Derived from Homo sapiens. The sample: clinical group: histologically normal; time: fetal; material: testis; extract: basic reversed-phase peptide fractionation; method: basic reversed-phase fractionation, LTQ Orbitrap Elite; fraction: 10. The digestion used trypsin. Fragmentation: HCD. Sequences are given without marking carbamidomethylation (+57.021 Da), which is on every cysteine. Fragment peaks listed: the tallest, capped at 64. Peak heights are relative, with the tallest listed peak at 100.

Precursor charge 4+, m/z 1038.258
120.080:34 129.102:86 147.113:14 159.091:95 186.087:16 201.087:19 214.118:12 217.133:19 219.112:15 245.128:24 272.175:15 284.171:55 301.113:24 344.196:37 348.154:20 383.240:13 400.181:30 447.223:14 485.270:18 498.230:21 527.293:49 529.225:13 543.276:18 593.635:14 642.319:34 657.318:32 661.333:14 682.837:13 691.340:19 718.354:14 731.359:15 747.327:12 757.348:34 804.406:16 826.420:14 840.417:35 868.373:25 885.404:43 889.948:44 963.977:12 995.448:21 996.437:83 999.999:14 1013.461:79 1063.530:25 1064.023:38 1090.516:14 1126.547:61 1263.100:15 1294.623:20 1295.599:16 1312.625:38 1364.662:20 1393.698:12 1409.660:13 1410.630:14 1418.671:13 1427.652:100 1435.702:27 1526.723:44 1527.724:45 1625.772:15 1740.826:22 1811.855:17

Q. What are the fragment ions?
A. 147.113 [y1]; 284.171 [y2]; 383.240 [y3]; 527.293 [y5]; 642.319 [y6]; 757.348 [y7]; 885.404 [y8]; 1013.461 [y9]; 1126.547 [y10]; 1312.625 [y11]; 1427.652 [y12]; 1526.723 [y13]; 1740.826 [y15]; 1811.855 [y16]; 485.270 [b4]; 657.318 [b6]; 1364.662 [b12]; 682.837 [b12²⁺]; 1435.702 [b13]; 718.354 [b13²⁺]; 840.417 [b15²⁺]; 889.948 [b16²⁺]; 593.635 [b16³⁺]; 1063.530 [b19²⁺]; 1263.100 [b23²⁺]; 129.102 [y1-H2O]; 868.373 [y8-NH3]; 995.448 [y9-H2O]; 996.437 [y9-NH3]; 498.230 [y9-H2O²⁺]; 1294.623 [y11-H2O]; 1295.599 [y11-NH3]; 1410.630 [y12-NH3]; 1418.671 [b13-NH3]; 186.087 [int NA]; 201.087 [int AE]; 214.118 [int VN]; 217.133 [int PF-CO]; 219.112 [int FA]; 245.128 [int PF]; 301.113 [int NAD]; 344.196 [int PFV]; 348.154 [int FAE]; 400.181 [int VNAD]; 447.223 [int VFAE]; 691.340 [int PFVFAE]; 120.080 [imm F]; 159.091 [imm W]; 1064.023 [b19²⁺+i]; 1527.724 [y13+i]

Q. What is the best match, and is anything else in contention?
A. (carb)-AIKEGDLSTKYDAPFVFAEVNADVVDWIQQDDGSVHK (prob. 0.99)

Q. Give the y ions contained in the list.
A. y1, y2, y3, y5, y6, y7, y8, y9, y10, y11, y12, y13, y15 and y16.